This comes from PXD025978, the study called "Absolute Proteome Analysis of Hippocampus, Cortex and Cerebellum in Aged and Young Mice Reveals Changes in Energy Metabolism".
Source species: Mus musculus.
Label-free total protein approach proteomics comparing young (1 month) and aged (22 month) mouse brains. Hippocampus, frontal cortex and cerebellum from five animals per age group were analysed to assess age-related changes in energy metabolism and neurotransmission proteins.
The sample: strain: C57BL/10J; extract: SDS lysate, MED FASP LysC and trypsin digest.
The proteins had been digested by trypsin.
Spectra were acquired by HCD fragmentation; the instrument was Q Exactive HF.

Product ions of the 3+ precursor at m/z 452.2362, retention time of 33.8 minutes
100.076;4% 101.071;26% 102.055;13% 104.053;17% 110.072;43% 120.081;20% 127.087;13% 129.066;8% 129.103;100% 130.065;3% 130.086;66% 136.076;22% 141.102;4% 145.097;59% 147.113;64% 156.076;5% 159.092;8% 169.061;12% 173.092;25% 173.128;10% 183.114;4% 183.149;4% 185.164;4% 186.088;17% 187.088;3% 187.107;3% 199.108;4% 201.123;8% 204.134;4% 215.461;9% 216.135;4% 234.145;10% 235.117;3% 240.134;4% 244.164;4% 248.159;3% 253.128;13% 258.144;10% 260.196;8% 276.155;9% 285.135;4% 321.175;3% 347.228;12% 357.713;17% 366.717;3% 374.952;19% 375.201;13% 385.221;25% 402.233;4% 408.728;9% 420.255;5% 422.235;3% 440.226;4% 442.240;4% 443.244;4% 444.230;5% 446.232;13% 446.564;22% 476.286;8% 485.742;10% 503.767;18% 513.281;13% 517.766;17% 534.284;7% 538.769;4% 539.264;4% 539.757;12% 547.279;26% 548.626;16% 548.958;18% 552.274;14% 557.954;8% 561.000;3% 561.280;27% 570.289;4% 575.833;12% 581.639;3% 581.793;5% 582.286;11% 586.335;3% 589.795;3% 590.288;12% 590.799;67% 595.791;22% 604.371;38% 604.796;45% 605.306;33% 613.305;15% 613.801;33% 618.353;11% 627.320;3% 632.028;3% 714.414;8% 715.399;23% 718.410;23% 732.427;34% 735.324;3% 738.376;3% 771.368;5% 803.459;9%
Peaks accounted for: 147.113 (y1) | 234.145 (y2) | 321.175 (y3) | 485.742 (y9 2+) | 385.221 (b3) | 442.240 (b4) | 513.281 (b5) | 408.728 (b7 2+) | 517.766 (b9 2+) | 561.280 (b10 2+) | 604.796 (b11 2+) | 129.103 (y1-H2O) | 130.086 (y1-NH3) | 216.135 (y2-H2O) | 590.799 (y11-H2O 2+) | 127.087 (b2-NH3 2+) | 443.244 (b8-H2O 2+) | 552.274 (b10-H2O 2+) | 595.791 (b11-H2O 2+) | 446.232 (precursor-H2O 3+) | 446.564 (precursor-NH3 3+) | 104.053 (Imm-M) | 120.081 (Imm-F)
Peptide: RLDGAFRSMSSK [0.99]
Modifications: none
Theoretical neutral mass: 1353.6823 Da
Matched intensity: 41%
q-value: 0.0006
Source protein: YTH domain-containing family protein 1 (Ythdf1, P59326)
Organism: Mus musculus
Measured neutral mass: 1353.687 Da